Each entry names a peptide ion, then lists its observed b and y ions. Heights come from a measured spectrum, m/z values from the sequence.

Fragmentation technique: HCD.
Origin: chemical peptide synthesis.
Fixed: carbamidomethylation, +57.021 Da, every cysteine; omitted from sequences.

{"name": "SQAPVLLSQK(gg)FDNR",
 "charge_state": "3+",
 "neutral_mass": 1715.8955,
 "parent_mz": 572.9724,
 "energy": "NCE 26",
 "mz": [751.410, 715.891, 216.098, 287.135, 1008.486, 551.257, 617.831, 289.162, 1121.570, 561.289, 793.395, 504.746, 404.189, 921.454, 1234.654, 397.201, 596.340, 667.365, 709.424, 175.119],
 "intensity": [100, 98, 78, 30, 23, 13, 13, 12, 12, 11, 10, 9, 7, 7, 6, 4, 4, 4, 4, 3],
 "label": ["y12++", "y11++", "b2", "b3", "y7", "y4", "y9++", "y2", "y8", "y8++", "y5", "y7++", "y3", "y6", "y9", "y5++", "b6", "y10++", "b7", "y1"]}

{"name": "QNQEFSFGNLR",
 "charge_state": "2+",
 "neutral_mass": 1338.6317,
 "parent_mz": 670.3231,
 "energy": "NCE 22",
 "mz": [693.368, 840.436, 459.267, 606.336, 243.109, 969.479, 1097.537, 175.119, 500.210, 371.167, 288.203, 549.272, 402.246, 647.278, 734.310, 1211.580, 881.379],
 "intensity": [100, 56, 53, 40, 27, 27, 19, 13, 13, 12, 10, 10, 8, 8, 2, 2, 1],
 "label": ["y6", "y7", "y4", "y5", "b2", "y8", "y9", "y1", "b4", "b3", "y2", "y9++", "y3", "b5", "b6", "y10", "b7"]}

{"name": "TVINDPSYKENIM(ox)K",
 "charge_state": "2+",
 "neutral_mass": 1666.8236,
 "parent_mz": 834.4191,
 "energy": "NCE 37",
 "mz": [201.123, 1125.561, 294.148, 563.284, 147.113, 314.207, 650.318, 778.413, 521.275, 941.476, 1028.508, 407.232, 543.277, 1240.588, 1261.606, 428.250, 677.819, 734.361, 1147.563, 1354.631],
 "intensity": [100, 22, 21, 15, 9, 9, 8, 8, 7, 5, 5, 4, 4, 3, 3, 2, 2, 2, 2, 2],
 "label": ["b2", "y9", "y2", "y9++", "y1", "b3", "y5", "y6", "y4", "y7", "y8", "y3", "b5", "y10", "b11", "b4", "y11++", "y12++", "b10", "y11"]}

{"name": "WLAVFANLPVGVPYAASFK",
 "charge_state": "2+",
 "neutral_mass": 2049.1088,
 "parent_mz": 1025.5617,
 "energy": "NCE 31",
 "mz": [783.404, 1135.615, 371.208, 300.171, 939.493, 147.113, 452.250, 523.287, 1248.699, 294.181, 1580.847, 381.213, 915.509, 1362.742, 1433.779, 617.345, 686.351, 882.472],
 "intensity": [100, 68, 45, 43, 25, 13, 12, 10, 10, 9, 9, 8, 7, 7, 7, 6, 5, 5],
 "label": ["y7", "y11", "b3", "b2", "y9", "y1", "y4", "y5", "y12", "y2", "y15", "y3", "b8", "y13", "y14", "b5", "y6", "y8"]}

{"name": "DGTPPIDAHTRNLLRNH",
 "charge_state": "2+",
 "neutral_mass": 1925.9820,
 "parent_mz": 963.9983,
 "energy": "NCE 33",
 "mz": [616.342, 906.485, 827.450, 829.442, 156.077, 886.464, 539.305, 877.974, 270.120, 274.103, 426.221, 673.855, 766.432, 512.294, 580.823, 652.389],
 "intensity": [100, 87, 19, 17, 13, 12, 8, 7, 4, 4, 3, 3, 3, 2, 2, 2],
 "label": ["y10++", "y16++", "y14++", "b15++", "y1", "b16++", "y4", "y15++", "y2", "b3", "y3", "y11++", "y6", "y8++", "y9++", "y5"]}

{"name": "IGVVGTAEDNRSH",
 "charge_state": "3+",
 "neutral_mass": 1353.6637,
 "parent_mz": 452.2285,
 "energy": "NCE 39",
 "mz": [513.253, 156.077, 171.113, 757.322, 628.280, 828.359, 986.429, 414.683, 243.109, 270.181, 493.718, 929.407, 379.165, 465.207, 399.210, 257.130, 1085.497, 314.644, 543.252],
 "intensity": [100, 63, 61, 56, 54, 52, 50, 28, 23, 22, 17, 13, 12, 12, 10, 9, 8, 6, 5],
 "label": ["y4", "y1", "b2", "y6", "y5", "y7", "y9", "y7++", "y2", "b3", "y9++", "y8", "y6++", "y8++", "y3", "y4++", "y10", "y5++", "y10++"]}

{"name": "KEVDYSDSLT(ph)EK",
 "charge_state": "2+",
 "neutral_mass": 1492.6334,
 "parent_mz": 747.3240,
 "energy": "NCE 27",
 "mz": [472.240, 837.362, 1236.503, 276.155, 258.145, 1022.408, 1137.435, 357.213, 1037.479, 859.344, 147.113, 657.286, 635.304, 1365.546, 1347.535, 772.312, 457.169, 722.336],
 "intensity": [100, 85, 78, 69, 64, 64, 58, 56, 53, 51, 49, 45, 44, 40, 31, 24, 18, 15],
 "label": ["b4", "b7", "y10", "y2", "b2", "y8", "y9", "b3", "b9", "y7", "y1", "y5", "b5", "y11", "b11", "y6", "y3", "b6"]}

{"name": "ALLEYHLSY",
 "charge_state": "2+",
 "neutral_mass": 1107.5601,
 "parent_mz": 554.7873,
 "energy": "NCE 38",
 "mz": [185.128, 519.256, 182.081, 682.320, 924.446, 811.362, 269.113, 298.213, 727.377, 382.197, 427.255, 364.192, 840.461, 1037.530],
 "intensity": [100, 47, 27, 22, 18, 17, 16, 8, 4, 3, 3, 2, 2, 2],
 "label": ["b2", "y4", "y1", "y5", "y7", "y6", "y2", "b3", "b6", "y3", "b4", "b6++", "b7", "y8"]}